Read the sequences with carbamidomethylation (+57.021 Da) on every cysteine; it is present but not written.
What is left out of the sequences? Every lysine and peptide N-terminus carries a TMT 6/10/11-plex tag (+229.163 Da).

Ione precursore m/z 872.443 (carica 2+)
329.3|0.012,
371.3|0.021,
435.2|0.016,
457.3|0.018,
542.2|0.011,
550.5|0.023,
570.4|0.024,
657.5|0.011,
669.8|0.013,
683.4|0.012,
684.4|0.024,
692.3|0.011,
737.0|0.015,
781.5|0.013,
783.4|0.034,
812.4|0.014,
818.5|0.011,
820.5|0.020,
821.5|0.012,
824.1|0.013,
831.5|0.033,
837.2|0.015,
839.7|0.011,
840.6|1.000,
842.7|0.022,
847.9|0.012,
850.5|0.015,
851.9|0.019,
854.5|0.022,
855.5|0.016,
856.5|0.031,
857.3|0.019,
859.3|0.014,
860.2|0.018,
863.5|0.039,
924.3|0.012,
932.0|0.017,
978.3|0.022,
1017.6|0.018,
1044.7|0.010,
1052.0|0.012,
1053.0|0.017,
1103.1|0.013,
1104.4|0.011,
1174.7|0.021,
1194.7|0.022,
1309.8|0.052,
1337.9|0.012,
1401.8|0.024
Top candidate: IGGLSYSASEDM[Oxidation]IR - 90%
Backbone bonds with an ion: 4 of 13; Source protein: Nucleolin S homeolog (PAPYR_8034, A0ABQ8UBH7); Stretches of unproven order: G2-L4, S5-E10, M12-R14
Ion assignments:
b_11	1309.8
precursor-H2O^2	863.5
y_13	1401.8
b_4	570.4
y_4	550.5
b_10	1194.7
y_10	1174.7

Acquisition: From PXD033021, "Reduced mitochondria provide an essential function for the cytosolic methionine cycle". Taxonomy: Paratrimastix pyriformis. Conditions of this sample: material: cells; tmt channels: differential centrifugation subcellular fractions (LOPIT). Digest: trypsin. MS/MS on Orbitrap Fusion, fragmentation by CID. Low-resolution MS/MS; allow 0.5 m/z on fragment masses.